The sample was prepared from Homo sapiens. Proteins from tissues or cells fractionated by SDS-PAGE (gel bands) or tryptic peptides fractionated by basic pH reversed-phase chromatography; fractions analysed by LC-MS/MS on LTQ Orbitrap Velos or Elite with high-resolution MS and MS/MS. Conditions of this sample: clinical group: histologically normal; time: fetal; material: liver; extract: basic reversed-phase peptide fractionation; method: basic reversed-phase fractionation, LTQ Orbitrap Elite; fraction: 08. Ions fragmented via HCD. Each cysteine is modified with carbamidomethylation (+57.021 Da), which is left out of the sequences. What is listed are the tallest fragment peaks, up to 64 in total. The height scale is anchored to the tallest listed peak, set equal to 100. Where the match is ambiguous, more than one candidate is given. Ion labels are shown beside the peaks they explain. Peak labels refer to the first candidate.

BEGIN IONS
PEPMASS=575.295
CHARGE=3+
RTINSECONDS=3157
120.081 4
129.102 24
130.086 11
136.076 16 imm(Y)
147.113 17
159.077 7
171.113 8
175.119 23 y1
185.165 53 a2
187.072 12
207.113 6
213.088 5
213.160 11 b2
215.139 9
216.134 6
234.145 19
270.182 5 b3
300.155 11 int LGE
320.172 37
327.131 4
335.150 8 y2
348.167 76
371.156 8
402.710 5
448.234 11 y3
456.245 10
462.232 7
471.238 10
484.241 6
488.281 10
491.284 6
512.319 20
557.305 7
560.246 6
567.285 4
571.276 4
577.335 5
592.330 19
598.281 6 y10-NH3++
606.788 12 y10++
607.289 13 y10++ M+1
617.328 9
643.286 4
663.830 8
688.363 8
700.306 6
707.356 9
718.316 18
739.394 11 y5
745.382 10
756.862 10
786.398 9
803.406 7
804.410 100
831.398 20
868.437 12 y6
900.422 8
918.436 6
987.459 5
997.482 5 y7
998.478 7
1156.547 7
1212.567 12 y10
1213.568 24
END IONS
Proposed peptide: VLGEIGGTEEYKICR
Chance of being right: 99%
Theoretical neutral mass: 1722.8611 Da; Bond coverage: 9 of 14; From protein: ATP-citrate synthase (ACLY, P53396)